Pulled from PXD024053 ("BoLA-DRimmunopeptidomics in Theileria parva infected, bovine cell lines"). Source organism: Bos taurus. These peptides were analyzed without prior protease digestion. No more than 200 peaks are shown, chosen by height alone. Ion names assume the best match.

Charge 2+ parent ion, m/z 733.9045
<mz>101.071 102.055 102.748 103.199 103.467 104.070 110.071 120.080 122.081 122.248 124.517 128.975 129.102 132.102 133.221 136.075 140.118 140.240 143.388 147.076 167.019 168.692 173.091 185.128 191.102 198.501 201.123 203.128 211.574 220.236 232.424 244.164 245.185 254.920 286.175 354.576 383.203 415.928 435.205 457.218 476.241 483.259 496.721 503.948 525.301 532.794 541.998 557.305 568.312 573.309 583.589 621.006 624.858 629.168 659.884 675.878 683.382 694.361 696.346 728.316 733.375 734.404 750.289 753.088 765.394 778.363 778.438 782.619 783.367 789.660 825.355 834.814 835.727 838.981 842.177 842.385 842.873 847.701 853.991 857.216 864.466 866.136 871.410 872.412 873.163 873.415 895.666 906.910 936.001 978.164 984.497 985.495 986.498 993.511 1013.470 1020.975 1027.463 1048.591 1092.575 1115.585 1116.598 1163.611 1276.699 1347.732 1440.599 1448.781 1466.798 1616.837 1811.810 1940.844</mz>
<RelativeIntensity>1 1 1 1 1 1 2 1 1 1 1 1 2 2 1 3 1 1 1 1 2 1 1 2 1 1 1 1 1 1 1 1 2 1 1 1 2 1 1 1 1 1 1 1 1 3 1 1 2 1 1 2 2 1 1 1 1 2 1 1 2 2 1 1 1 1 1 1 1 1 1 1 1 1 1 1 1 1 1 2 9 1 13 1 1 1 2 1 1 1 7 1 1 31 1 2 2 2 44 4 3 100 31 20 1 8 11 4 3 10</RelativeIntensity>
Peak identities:
y2 +AT	191.10
b5	557.31
b6 +H	694.36
b7 +A	765.39
b7(2+)	383.20
b8 +V	864.47
b9 +E	993.51
b10 +V	1092.58
b11 +A	1163.61
b12 +L	1276.70
b13 +A	1347.73
y1-H2O	102.06
y2-H2O	173.09
y3-H2O	286.18
b11-H2O(2+)	573.31
prec	1466.80
int. AL	185.13
H immonium	110.07
Matches:
1. DSRVVHAVEVALAT (99%)
Mods: none; Formula: C63H107N19O21; Mass error: +3.8 ppm; Cleavages seen: 9 of 13; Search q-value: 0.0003; Protein's organism: Bos taurus